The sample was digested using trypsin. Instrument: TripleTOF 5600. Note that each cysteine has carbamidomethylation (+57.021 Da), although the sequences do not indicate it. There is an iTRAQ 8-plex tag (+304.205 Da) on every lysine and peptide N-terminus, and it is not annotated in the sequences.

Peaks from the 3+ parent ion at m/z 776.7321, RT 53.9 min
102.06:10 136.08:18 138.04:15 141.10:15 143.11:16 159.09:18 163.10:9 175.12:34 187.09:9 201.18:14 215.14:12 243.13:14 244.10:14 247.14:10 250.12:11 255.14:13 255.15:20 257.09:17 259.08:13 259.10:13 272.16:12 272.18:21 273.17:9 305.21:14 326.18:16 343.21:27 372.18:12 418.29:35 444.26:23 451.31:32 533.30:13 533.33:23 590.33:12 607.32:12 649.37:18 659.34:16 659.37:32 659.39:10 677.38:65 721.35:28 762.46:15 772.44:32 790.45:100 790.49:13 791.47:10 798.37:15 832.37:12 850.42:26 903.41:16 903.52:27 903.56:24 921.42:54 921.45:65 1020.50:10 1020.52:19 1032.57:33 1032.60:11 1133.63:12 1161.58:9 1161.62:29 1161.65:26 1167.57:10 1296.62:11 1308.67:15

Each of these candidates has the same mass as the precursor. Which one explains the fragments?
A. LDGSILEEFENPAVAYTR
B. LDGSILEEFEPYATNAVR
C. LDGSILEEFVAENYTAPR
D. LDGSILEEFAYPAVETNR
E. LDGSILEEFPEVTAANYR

C fits best. Compare the matched b and y ions: 12 for A, 12 for B, 17 for C, 12 for D and 12 for E.

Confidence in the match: 99%
Annotated peaks: {"immonium E": 102.06, "immonium Y": 136.08, "y1": 175.12, "internal LE-CO": 215.14, "internal LE": 243.13, "whole tag": 305.21, "y3-NH3": 326.18, "y3": 343.21, "internal LEE": 372.18, "b1": 418.29, "y4": 444.26, "b3": 590.33, "y5": 607.32, "b4-H2O": 659.37, "b4": 677.38, "a5": 762.46, "b5-H2O": 772.44, "b5": 790.45, "y7": 850.42, "b6": 903.56, "y8": 921.45, "y9": 1020.52, "b7": 1032.60, "b8": 1161.62, "y10": 1167.57, "y11": 1296.62, "b9": 1308.67}